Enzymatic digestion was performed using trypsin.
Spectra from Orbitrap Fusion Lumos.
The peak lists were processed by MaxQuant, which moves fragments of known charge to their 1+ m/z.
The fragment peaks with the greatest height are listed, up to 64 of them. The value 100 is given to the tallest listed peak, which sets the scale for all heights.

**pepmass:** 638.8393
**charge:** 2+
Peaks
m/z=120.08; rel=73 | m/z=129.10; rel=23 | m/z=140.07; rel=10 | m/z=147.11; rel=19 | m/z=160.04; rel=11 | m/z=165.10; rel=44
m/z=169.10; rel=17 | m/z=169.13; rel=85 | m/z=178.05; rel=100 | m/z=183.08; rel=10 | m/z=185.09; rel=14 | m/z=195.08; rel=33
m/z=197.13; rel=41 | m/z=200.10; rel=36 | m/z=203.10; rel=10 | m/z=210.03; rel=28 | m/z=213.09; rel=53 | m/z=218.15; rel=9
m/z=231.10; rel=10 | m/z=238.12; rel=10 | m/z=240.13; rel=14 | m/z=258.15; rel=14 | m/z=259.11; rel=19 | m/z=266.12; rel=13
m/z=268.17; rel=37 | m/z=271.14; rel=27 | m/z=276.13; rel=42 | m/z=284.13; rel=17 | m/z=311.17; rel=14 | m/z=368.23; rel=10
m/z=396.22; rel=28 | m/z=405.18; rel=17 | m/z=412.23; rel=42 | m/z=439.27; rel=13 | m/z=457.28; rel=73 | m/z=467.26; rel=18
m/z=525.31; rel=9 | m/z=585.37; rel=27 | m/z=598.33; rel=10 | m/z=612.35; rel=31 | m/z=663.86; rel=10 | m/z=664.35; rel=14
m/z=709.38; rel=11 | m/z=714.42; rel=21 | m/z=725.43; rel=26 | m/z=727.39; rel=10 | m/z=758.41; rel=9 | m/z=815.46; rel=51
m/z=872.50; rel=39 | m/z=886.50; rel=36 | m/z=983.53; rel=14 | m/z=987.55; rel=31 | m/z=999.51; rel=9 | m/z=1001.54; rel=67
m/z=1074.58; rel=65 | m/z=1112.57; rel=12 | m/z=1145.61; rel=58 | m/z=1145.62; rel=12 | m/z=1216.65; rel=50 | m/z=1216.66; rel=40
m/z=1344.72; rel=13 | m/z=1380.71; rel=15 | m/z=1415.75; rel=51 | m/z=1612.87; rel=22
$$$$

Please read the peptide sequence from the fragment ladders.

Taking the precursor at m/z 638.8393 with its charge of 2+, we get a neutral mass of 1275.664 Da.

y ions in order from the C-terminus, measured from water plus a proton (19.018):
y1 147.11: +128.09 = K
y3 412.23: +265.12 = perhaps H + Q (order unknown)
y4 525.31: +113.08 = L/I
y5 612.35: +87.04 = S
y6 725.43: +113.08 = L/I
y7 872.50: +147.07 = F
y8 1001.54: +129.04 = E
From the final y ion to the whole peptide (MH+): 275.13 = perhaps F + Q, or K + M(+15.99) (order unknown)

Starting from a proton (1.007), the b series reads from the N-terminus:
b2 276.13: +275.12 = perhaps F + Q, or K + M(+15.99) (order unknown)
b3 405.18: +129.05 = E

From these steps alone: <275.12>EFLSL<265.12>K. L stands for leucine or isoleucine, which have the same mass.

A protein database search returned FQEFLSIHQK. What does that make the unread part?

275.12: FQ, 275.127 by calculation
265.12: HQ, 265.117 by calculation
Calculated mass 1275.661 Da; observed 1275.664 Da.

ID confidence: 99%
Assigned peaks: 120.08: immonium F, 129.10: y1-H2O+, 147.11: y1+, 258.15: y2-NH3+, 259.11: b2-NH3+, 276.13: b2+, 405.18: b3+, 412.23: y3+, 525.31: y4+, 612.35: y5+, 725.43: y6+, 872.50: y7+, 983.53: y8-H2O+, 1001.54: y8+